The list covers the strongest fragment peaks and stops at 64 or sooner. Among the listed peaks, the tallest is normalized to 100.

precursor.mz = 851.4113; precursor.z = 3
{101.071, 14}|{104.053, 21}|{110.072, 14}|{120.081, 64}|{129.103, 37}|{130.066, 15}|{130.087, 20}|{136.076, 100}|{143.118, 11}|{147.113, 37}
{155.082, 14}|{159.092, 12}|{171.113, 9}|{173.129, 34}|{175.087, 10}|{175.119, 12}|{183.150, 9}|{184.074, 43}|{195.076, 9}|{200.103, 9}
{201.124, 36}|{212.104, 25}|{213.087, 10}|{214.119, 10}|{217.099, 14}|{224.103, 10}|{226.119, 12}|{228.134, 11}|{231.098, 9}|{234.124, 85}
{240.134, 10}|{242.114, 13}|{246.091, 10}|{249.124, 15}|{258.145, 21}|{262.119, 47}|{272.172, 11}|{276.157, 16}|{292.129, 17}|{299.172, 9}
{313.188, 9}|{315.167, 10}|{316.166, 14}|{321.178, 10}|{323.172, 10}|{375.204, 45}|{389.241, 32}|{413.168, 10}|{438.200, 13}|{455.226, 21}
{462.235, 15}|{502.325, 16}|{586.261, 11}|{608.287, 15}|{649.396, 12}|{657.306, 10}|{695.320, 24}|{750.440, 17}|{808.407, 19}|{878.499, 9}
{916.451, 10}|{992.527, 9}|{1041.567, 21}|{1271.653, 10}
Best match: NFLSPGSVNMAYTEYQTFILEK (0.90)
Theoretical neutral mass: 2551.2305 Da; Error: -7.2 ppm; Explained intensity: 69%; Bonds covered: 13 of 21; Protein match: Small ribosomal subunit protein mS42 (rsm26, Q7S2H6); Position in protein: 60-81; Taxon: Neurospora crassa; Observed mass: 2551.212 Da
Fragment ions:
136.076  Y immonium
234.124  a2
120.081  F immonium
262.119  b2
375.204  b3
129.103  y1-H2O
147.113  y1
201.124  int. LS
173.129  int. LS-CO
389.241  y3
258.145  y2-H2O
455.226  int. PGSVN
104.053  M immonium
1041.567  y8
130.087  y1-NH3
292.129  int. YQ
750.440  y6
276.157  y2
502.325  y4
130.066  y2-NH3++
462.235  b4
249.124  int. TF
101.071  Q immonium
155.082  int. PG
242.114  int. SPG
649.396  y5
916.451  b9
213.087  int. TE-H2O
246.091  int. NM
214.119  int. VN
1271.653  y10
224.103  int. SPG-H2O
231.098  int. TE
878.499  y7

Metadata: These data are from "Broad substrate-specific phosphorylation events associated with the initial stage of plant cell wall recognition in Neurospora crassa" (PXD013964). Sample origin: Neurospora crassa. The sample: strain: FGSC 2489; genotype: wild type; medium: Vogel's salts, pre-grown on 2% sucrose; treatment: D-galacturonic acid + L-rhamnose; dose: 1 mM each; time: 2 minute. Proteolysis was carried out with trypsin. Note that the instrument was Q Exactive.